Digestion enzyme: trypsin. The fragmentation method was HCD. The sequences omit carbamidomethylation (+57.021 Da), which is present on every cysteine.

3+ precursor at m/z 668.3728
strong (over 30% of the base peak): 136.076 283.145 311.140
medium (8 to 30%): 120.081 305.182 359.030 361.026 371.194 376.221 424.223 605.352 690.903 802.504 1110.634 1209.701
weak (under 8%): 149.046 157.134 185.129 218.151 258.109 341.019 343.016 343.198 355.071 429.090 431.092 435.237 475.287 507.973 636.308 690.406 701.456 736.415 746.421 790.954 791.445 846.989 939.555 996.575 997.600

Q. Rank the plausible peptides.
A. {"YFLAEGIVNGHTLLVASAK": "high"}

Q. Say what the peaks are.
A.
218.151  y(2)
305.182  y(3)
376.221  y(4)
475.287  y(5)
701.456  y(7)
802.504  y(8)
939.555  y(9)
996.575  y(10)
1110.634  y(11)
1209.701  y(12)
605.352  y(12)^2+
690.406  y(14)^2+
846.989  y(17)^2+
311.140  b(2)
424.223  b(3)
746.421  y(15)-17^2+
283.145  a(2)
157.134  internal LA-28
185.129  internal LA
258.109  internal AEG
371.194  internal LAEG
120.081  F immonium
136.076  Y immonium

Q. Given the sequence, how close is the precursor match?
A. The theoretical value, m/z 668.3702, yields a relative error of +3.9 ppm.